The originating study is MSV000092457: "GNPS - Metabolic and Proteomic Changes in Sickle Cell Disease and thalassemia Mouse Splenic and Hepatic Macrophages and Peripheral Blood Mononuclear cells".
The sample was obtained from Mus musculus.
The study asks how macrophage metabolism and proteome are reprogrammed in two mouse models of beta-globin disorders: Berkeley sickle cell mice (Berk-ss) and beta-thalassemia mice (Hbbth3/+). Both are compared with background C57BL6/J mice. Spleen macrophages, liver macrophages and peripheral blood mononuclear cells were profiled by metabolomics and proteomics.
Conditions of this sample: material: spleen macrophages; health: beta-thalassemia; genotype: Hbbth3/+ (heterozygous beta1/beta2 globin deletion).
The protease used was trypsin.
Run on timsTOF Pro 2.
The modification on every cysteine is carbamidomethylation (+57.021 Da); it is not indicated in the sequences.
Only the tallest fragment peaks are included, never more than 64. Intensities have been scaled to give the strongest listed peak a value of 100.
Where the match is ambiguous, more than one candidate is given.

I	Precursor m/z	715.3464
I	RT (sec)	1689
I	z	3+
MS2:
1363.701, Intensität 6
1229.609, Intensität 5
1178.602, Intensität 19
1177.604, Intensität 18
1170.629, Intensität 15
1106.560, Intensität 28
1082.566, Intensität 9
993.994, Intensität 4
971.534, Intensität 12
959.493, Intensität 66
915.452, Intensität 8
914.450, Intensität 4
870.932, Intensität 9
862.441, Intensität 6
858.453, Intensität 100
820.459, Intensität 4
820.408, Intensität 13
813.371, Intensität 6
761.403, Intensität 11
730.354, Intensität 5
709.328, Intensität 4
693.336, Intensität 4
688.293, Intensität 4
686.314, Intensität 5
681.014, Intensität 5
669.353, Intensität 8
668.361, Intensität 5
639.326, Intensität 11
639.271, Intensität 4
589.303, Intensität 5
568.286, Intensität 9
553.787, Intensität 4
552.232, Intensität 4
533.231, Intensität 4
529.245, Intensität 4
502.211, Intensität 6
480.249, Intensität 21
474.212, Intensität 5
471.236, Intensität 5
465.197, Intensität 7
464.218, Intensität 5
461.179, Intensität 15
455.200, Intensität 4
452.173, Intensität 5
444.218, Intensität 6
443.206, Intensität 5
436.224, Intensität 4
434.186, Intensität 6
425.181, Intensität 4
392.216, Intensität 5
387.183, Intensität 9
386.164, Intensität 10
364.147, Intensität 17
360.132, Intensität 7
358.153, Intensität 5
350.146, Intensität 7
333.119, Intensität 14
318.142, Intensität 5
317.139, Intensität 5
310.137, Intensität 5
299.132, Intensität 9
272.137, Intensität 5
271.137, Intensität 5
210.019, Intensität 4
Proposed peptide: TGGTSTFESVAFPGHYIASSK - 99%
Modifications: none
Calculated monoisotopic mass: 2143.0222 Da
Bond coverage: 10 of 20
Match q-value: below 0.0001
Source protein: Interleukin-36 gamma (Il36g, Q8R460)
Location: 119-139
Organism: Mus musculus
Labelled peaks: 392.216 (y4), 668.361 (y6), 862.441 (y8), 959.493 (y9), 480.249 (y9(2+)), 1106.560 (y10), 553.787 (y10(2+)), 1177.604 (y11), 589.303 (y11(2+)), 1363.701 (y13), 820.408 (y15(2+)), 870.932 (y16(2+)), 914.450 (y17(2+)), 299.132 (b4-18), 386.164 (b5-18), 358.153 (internal GHY), 364.147 (internal FES), 465.197 (internal STFE), 471.236 (internal GHYI), 568.286 (internal PGHYI), 639.326 (internal PGHYIA), 1178.602 (y11 13C)